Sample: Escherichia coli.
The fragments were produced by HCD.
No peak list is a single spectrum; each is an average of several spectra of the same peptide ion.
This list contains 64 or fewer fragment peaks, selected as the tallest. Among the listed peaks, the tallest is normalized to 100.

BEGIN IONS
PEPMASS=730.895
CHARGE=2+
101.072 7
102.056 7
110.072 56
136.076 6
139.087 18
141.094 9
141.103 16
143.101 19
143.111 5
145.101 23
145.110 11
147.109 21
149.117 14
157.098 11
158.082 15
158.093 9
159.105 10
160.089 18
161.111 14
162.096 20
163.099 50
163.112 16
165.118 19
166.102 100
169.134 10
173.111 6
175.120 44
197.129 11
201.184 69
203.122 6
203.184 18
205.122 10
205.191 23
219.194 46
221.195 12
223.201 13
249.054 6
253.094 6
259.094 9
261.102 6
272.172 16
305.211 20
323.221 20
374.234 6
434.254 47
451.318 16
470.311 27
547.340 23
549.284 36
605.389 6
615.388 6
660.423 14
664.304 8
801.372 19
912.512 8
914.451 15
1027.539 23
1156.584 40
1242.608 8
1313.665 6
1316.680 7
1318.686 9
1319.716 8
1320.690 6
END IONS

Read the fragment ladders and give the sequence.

A neutral mass of 1459.775 Da follows from the precursor at m/z 730.895 with charge 2+.

The y series goes from the C-terminus, and its starting value is water plus a proton (19.018):
y1 175.120: +156.102 = R
y 549.284: +374.164 = an unassigned stretch
y 664.304: +115.020 = D
y 801.372: +137.068 = H
y 914.451: +113.079 = L/I
y 1027.539: +113.088 = L/I
Delta (MH+ - last y): 433.24 = E with the terminal +304.21

The b ladder begins at 1.007 (a proton) and is read from the N-terminus:
b1 434.254: +433.247 = E with the terminal +304.21
b2 547.340: +113.086 = L/I
b3 660.423: +113.083 = L/I
b5 912.512: +252.089 = a mass that would fit D + H

These singly charged ions give only part of the sequence: [iTRAQ8plex]-ELLHD<374.164>R. Any L could be I.

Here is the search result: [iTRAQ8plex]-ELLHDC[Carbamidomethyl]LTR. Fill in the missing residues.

The gap of 374.164 is C[Carbamidomethyl]LT, calculated 374.162.
Total: 1459.776 Da calculated, 1459.775 Da from the precursor.

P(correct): 0.99
Assigned peaks: 110.07 is imm(H), 434.25 is b1+, 175.12 is y1+, 549.28 is y4+, 1027.54 is y8+, 547.34 is b2+, 305.21 is whole tag, 801.37 is y6+, 914.45 is y7+, 660.42 is b3+, 158.09 is y1-NH3+, 912.51 is b5+, 664.30 is y5+, 102.06 is imm(E)